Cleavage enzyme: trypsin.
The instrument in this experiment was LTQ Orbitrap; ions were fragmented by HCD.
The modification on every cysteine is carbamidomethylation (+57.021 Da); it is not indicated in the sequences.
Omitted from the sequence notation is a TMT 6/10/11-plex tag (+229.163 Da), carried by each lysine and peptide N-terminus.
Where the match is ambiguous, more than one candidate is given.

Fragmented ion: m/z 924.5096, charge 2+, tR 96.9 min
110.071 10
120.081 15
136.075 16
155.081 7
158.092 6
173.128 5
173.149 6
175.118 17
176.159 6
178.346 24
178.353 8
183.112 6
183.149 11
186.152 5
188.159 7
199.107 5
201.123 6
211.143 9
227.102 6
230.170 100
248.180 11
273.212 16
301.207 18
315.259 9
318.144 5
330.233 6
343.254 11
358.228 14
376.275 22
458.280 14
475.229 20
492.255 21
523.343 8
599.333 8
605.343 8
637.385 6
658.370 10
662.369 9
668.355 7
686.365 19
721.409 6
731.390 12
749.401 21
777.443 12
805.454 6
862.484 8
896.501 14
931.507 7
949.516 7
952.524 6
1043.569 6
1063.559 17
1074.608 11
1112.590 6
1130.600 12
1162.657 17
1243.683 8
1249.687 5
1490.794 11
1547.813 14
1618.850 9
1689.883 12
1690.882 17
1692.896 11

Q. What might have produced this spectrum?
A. AGPGSSPLFSLLPGYR, confident, 99%

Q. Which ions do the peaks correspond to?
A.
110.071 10 ?
120.081 15 imm(F)
136.075 16 imm(Y)
155.081 7 ?
158.092 6 y1-NH3
173.128 5 ?
173.149 6 ?
175.118 17 y1
176.159 6 ?
178.346 24 ?
178.353 8 ?
183.112 6 ?
183.149 11 ?
186.152 5 ?
188.159 7 ?
199.107 5 ?
201.123 6 ?
211.143 9 ?
227.102 6 ?
230.170 100 whole tag
248.180 11 ?
273.212 16 a1
301.207 18 b1
315.259 9 ?
318.144 5 internal-PGY
330.233 6 a2
343.254 11 ?
358.228 14 b2
376.275 22 ?
458.280 14 ?
475.229 20 y4-NH3
492.255 21 y4
523.343 8 ?
599.333 8 b5
605.343 8 y5
637.385 6 ?
658.370 10 a6
662.369 9 ?
668.355 7 b6-H2O
686.365 19 b6
721.409 6 ?
731.390 12 ?
749.401 21 ?
777.443 12 ?
805.454 6 y7
862.484 8 ?
896.501 14 b8
931.507 7 ?
949.516 7 ?
952.524 6 y8
1043.569 6 b9
1063.559 17 ?
1074.608 11 ?
1112.590 6 b10-H2O
1130.600 12 b10
1162.657 17 y10
1243.683 8 b11
1249.687 5 y11
1490.794 11 y14
1547.813 14 y15
1618.850 9 ?
1689.883 12 ?
1690.882 17 ?
1692.896 11 ?

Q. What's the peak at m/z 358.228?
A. Ion: b2. m/z: 358.228. Corresponds to the first 2 residues (AG), charge 1+.

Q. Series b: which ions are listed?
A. b1, b2, b5, b6, b8, b9, b10 and b11.